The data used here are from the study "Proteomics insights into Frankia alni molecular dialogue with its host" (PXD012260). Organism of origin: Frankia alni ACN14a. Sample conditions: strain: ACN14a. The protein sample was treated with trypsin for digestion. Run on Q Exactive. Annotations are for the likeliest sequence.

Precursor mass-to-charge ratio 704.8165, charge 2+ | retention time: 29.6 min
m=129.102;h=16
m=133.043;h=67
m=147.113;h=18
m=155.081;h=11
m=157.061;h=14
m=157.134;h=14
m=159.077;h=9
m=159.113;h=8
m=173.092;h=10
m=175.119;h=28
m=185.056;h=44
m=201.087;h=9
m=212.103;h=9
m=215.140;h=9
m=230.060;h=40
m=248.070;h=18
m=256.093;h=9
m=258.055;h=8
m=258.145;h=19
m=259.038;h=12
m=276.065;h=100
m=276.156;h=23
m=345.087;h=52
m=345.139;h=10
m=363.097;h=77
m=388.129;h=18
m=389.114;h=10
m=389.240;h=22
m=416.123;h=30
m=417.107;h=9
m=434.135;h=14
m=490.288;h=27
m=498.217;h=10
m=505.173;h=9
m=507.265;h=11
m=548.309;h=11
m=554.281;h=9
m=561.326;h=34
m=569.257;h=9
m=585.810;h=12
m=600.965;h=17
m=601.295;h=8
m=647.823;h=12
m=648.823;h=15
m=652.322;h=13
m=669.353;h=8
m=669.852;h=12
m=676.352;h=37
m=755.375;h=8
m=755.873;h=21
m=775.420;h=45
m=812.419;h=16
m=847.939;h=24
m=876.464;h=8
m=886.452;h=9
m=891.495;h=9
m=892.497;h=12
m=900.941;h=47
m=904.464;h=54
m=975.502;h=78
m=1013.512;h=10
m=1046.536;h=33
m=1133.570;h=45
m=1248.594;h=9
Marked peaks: 276.065 [b2], 975.502 [y9], 363.097 [b3], 133.043 [a1], 904.464 [y8], 345.087 [b3-H2O], 775.420 [y7], 1133.570 [y11], 676.352 [y6], 561.326 [y5], 1046.536 [y10], 416.123 [b4-H2O], 490.288 [y4], 276.156 [y2], 389.240 [y3], 258.145 [y2-H2O], 147.113 [y1], 248.070 [a2], 129.102 [y1-H2O], 434.135 [b4], 155.081 [int. AT-H2O], 173.092 [int. AT], 345.139 [int. DSAA], 505.173 [b5], 886.452 [y8-H2O], 159.077 [int. SA], 201.087 [int. AE], 1248.594 [y12], 215.140 [int. TI], 258.055 [b2-H2O]
Suggested sequence: C(+57.02)DSAAEVDATIEK
Confidence in the match: secure
PTMs: carbamidomethylation on C1; Bond coverage: 12 of 12; Taxon: Frankia alni